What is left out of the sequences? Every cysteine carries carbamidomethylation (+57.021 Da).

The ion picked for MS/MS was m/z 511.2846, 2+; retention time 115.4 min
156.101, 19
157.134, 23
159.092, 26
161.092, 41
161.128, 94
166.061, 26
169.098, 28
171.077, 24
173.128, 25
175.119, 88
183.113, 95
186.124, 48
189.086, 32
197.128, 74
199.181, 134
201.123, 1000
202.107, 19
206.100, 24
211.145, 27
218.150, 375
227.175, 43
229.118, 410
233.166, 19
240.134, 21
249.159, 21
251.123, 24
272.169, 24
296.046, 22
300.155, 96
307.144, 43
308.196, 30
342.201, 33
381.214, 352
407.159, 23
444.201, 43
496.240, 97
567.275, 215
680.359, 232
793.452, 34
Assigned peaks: no ion series assigned
Rank 1: unidentified
Measured neutral mass: 1020.555 Da

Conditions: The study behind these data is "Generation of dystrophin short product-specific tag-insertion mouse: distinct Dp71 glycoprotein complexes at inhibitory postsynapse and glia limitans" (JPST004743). The biological source of the sample is Mus musculus. Enzymatic digestion was performed using trypsin. Spectra from Q Exactive, fragmentation method HCD.